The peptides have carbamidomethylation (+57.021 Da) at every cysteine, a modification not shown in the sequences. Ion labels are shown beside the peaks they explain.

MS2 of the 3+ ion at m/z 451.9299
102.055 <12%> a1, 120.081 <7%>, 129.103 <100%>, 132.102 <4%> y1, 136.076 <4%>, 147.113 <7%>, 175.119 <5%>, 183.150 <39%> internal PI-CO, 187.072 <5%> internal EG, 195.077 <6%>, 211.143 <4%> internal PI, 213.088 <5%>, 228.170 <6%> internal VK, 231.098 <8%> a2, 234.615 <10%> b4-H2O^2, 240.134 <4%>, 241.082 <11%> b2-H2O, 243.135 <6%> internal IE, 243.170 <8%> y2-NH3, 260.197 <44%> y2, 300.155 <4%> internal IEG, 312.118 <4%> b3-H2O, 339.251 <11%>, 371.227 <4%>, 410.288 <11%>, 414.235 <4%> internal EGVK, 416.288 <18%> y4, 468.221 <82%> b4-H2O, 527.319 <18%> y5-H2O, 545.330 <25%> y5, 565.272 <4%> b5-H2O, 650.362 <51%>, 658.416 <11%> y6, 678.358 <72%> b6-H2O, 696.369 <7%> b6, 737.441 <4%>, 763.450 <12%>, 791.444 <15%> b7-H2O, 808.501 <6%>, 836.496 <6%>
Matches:
1) EEARPIIEGVKI [90%]
Modifications: none | Elemental formula: C60H104N16O19 | Monoisotopic mass: 1352.7664 Da | Mass error: +1.1 ppm | Bond coverage: 5 of 11 | Protein match: Mandelate racemase/muconate lactonizing enzyme C-terminal domain-containing protein (BJF96_g3014, A0A2J8F7A9) | Location: 440-451 | Precursor neutral mass: 1352.768 Da | Termini: one end was not made by the enzyme | Residues whose order the peaks leave open: E1-I6, G9-V10

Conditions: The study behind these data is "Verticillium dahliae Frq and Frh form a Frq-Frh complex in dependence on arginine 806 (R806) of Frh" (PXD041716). Species sampled: Verticillium dahliae JR2. Recorded for this sample: strain: JR2; material: mycelium; medium: simulated xylem medium; time: 2 days; extract: GFP pull-down eluate. Digestion enzyme: trypsin. Spectrometer: Q Exactive HF. Note that fragments of known charge are reported as if singly charged.